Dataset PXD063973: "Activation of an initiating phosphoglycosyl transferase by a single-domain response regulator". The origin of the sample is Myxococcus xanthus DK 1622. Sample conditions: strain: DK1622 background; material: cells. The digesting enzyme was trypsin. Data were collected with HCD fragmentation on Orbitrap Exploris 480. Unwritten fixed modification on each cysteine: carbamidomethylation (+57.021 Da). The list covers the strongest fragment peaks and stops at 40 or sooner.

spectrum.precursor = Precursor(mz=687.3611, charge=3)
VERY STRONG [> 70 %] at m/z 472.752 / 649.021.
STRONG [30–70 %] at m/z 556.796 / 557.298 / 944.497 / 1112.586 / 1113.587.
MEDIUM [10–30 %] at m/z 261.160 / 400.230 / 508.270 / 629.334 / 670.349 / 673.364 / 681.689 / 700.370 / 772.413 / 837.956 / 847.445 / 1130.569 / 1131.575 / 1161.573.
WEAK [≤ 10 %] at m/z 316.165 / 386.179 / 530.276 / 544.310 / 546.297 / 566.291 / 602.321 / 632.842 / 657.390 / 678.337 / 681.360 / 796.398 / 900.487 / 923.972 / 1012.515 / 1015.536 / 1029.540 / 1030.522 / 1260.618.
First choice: DNRPALELYTSLGMRPAR
Probability: 0.60
Precursor neutral mass: 2059.061 Da
Annotated peaks: 649.021 [y17³⁺], 837.956 [y15²⁺], 681.689 [precursor-NH3³⁺], 670.349 [y6-NH3], 796.398 [b7], 1260.618 [b11], 386.179 [b3], 681.360 [precursor-H2O³⁺], 632.842 [y11²⁺]
Probably mixed in: FIPAPFATQPGAR (2+, m/z 686.87): 261.160 [b2], 400.230 [y4], 629.334 [y6], 847.445 [y8], 944.497 [y9], 1015.536 [y10], 1112.586 [y11]